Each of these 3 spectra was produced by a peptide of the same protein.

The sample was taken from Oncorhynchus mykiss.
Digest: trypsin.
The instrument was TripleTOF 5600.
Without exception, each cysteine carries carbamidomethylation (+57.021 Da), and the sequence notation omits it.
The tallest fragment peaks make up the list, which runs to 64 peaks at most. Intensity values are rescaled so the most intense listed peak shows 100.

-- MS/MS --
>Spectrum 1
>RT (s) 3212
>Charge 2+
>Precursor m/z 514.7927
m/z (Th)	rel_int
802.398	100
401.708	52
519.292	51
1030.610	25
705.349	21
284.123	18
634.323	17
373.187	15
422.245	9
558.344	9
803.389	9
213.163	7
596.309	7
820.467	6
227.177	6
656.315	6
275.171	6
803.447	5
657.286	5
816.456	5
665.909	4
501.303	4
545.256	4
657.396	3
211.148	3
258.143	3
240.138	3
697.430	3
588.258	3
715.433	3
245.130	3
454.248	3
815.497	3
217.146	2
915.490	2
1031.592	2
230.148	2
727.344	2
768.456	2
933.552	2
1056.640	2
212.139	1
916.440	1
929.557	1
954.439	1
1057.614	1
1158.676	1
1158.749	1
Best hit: LLPADPFQK, 99%
Fragment matches:
- 802.398: y7+
- 401.708: y7++
- 519.292: y4+
- 705.349: y6+
- 284.123: int(PAD)
- 634.323: y5+
- 373.187: int(PFQ)
- 422.245: y3+
- 227.177: b2+
- 275.171: y2+
- 258.143: y2-NH3+
- 245.130: int(PF)
- 915.490: y8+

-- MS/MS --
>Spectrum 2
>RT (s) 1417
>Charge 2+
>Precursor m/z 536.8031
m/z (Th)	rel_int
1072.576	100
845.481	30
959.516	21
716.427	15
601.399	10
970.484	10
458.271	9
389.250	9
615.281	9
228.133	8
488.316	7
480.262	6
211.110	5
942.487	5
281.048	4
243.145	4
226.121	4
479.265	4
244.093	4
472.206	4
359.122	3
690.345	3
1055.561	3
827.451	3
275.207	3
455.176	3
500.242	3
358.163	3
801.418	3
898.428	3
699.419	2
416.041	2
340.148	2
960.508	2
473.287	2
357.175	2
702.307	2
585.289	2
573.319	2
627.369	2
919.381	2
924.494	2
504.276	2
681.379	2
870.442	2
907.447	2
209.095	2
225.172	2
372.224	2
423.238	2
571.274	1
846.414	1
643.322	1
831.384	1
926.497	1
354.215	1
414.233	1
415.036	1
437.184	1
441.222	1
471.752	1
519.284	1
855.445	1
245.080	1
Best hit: LNEDLVNKK, 99%
Fragment matches:
- 845.481: y7+
- 959.516: y8+
- 716.427: y6+
- 601.399: y5+
- 389.250: y3+
- 228.133: b2+
- 488.316: y4+
- 480.262: y8++
- 211.110: b2-NH3+
- 942.487: y8-NH3+
- 472.206: b4+
- 359.122: int(NED)
- 827.451: y7-H2O+
- 275.207: y2+
- 455.176: b4-NH3+
- 358.163: int(EDL)
- 340.148: b3-NH3+
- 357.175: b3+
- 585.289: b5+
- 372.224: y3-NH3+
- 423.238: y7++
- 926.497: b8+
- 414.233: y7-H2O++
- 471.752: y8-NH3++

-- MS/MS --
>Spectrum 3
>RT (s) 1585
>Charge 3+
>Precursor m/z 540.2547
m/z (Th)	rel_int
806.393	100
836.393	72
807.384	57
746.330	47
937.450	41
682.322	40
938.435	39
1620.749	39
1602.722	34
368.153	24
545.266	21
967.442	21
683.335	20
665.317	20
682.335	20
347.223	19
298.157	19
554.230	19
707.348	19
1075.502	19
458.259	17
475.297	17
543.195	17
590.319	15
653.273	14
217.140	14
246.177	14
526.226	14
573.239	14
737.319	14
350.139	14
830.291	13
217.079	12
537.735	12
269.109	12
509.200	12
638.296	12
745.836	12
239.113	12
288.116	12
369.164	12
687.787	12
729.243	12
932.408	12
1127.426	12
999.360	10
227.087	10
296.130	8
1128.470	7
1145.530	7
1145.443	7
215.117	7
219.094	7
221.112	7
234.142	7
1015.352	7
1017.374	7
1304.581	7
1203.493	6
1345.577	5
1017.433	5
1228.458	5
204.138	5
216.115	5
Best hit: KWTEHMSEDQTVK, 99%
Fragment matches:
- 806.393: y7+
- 545.266: b4+
- 665.317: b5-NH3+
- 682.335: b5+
- 347.223: y3+
- 298.157: b2-NH3+
- 458.259: y4-NH3+
- 475.297: y4+
- 590.319: y5+
- 246.177: y2+
- 737.319: y12-NH3++
- 745.836: y12++
- 1127.426: b9-NH3+
- 1304.581: y11+

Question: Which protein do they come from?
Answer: Glutathione S-transferase omega (GSTO1, C1BFM5).

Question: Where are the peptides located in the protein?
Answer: LLPADPFQK (100-108), LNEDLVNKK (152-160), KWTEHMSEDQTVK (200-212).

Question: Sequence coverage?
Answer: 31 of 239 amino acid residues (13%).